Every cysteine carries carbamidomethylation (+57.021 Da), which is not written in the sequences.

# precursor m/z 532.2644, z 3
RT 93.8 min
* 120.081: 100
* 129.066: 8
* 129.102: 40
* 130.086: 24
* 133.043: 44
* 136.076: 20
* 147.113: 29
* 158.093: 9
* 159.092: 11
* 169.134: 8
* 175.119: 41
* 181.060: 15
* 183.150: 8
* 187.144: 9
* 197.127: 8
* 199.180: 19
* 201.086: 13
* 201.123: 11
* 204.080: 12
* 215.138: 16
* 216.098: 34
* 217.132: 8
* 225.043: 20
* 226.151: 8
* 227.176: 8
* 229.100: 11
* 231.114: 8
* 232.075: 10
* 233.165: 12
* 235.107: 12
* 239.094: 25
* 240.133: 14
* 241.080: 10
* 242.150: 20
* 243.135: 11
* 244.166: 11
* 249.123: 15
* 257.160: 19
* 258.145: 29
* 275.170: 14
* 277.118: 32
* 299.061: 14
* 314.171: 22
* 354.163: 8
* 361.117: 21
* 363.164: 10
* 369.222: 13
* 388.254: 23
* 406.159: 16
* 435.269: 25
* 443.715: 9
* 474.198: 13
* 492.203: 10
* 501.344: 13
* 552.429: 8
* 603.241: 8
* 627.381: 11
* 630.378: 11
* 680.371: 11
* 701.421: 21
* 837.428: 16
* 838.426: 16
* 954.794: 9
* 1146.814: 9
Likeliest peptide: SQFEELCAELLQK, 99%
PTMs: only the fixed ones | Chemical formula: C69H111N17O24S | Intensity explained: 46% | Source protein: Heat shock protein 105 kDa (HSPH1, Q92598) | Protein positions: 304-316 | Neutral mass: 1593.771 Da | Residues whose order the peaks leave open: S1-Q2, E5-C7
Annotation: 120.081 = imm. F; 129.102 = y1-H2O+; 130.086 = y1-NH3+; 133.043 = imm. C(cam); 147.113 = y1+; 216.098 = b2+; 257.160 = y2-H2O+; 258.145 = y2-NH3+; 275.170 = y2+; 314.171 = int(AEL); 361.117 = int(CAE); 363.164 = b3+; 388.254 = y3+; 406.159 = int(FEE); 474.198 = b4-H2O+; 492.203 = b4+; 501.344 = y4+; 603.241 = b5-H2O+; 630.378 = y5+; 701.421 = y6+

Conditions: organism=Homo sapiens. Sample conditions: strain: MO3.13 oligodendroglial cell line; material: cells; treatment: untreated control; medium: DMEM high glucose with 10% FBS. Digest: trypsin. How were the spectra acquired? On Q Exactive, using HCD.